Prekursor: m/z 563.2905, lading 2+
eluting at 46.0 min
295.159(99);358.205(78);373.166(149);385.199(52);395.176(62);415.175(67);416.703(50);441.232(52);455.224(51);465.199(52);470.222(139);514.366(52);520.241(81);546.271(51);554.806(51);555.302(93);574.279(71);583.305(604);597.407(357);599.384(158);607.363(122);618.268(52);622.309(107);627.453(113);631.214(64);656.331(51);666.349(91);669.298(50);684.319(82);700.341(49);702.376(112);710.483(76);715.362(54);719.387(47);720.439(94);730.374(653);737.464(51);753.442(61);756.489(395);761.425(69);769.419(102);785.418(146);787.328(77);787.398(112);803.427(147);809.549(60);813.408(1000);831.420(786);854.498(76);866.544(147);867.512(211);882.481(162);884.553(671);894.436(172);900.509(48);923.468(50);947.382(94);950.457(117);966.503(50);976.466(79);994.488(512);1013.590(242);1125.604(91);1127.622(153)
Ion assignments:
295.159  y2
373.166  b3
470.222  b4
583.305  b5
730.374  b6
831.420  b7
994.488  b8
813.408  b7-H2O
976.466  b8-H2O
555.302  a5
702.376  a6
803.427  a7
358.205  int(PIF)
Best match: KEDPIFTYL (prob. 0.99)
Theoretical neutral mass: 1124.5754 Da | Mass error: -7.9 ppm | Measured neutral mass: 1124.566 Da
Likely interfering peptide: IEQEIRILL [z=2] - y4 514.366, y5 627.453, y6 756.489, b6 769.419, y7 884.553, y8 1013.590

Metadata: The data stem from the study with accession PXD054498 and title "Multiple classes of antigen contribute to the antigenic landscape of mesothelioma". Sample: Homo sapiens. The sample: material: pleural effusion cells; clinical group: epithelioid malignant pleural mesothelioma; extract: HLA class I peptides (W6/32 immunoprecipitation). Which protease was used? None; the peptides were measured undigested. Spectra were acquired on Bruker Daltonics timsTOF series.